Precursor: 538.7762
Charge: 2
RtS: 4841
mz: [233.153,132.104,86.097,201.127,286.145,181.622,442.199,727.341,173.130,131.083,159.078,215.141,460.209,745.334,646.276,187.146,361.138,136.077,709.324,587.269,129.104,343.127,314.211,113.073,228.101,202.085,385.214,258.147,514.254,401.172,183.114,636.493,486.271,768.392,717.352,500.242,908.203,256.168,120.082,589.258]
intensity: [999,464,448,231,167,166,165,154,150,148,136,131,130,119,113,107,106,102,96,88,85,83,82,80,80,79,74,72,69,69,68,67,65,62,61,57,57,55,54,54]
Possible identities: {"GTSDVEGVVTL": "very strong, 99%"}
Monoisotopic mass: 1075.5397 Da
Explained intensity: 73%
Cleavages seen: 7 of 10
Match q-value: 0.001
Observed mass: 1075.538 Da
Specificity: one end was not made by the enzyme
Residues whose order the peaks leave open: G1-T2, S3-D4
Fragment annotation: 86.097 -> imm L/I, 131.083 -> a2, 132.104 -> y1, 159.078 -> b2, 173.130 -> internal-VT-CO, 183.114 -> internal-VT-H2O, 201.127 -> internal-VT, 215.141 -> y2-H2O, 228.101 -> b3-H2O, 233.153 -> y2, 256.168 -> internal-GVV, 286.145 -> internal-VEG, 314.211 -> y3-H2O, 343.127 -> b4-H2O, 361.138 -> b4, 385.214 -> internal-VEGV, 401.172 -> internal-DVEG, 442.199 -> b5-H2O, 460.209 -> b5, 589.258 -> b6, 646.276 -> b7, 727.341 -> b8-H2O

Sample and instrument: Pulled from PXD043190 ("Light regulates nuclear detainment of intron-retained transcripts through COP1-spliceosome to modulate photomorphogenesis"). Sample: Arabidopsis thaliana. The study asks how light and the E3 ligase COP1 control intron retention and nuclear detainment of intron-retained transcripts through the spliceosome during Arabidopsis seedling photomorphogenesis. For this proteomics part, tagged dominant cop1-6 suppressor proteins (DCS1–DCS6) were immunoprecipitated from overexpression lines, and co-purified proteins were identified to define the DCS interactomes and their links to the spliceosome. Conditions of this sample: genotype: DCS1 overexpression (YFP tag); treatment: immunoprecipitation bait DCS1 (YFP tag). Protein cleavage by trypsin. The instrument in this experiment was Orbitrap Fusion; ions were fragmented by HCD.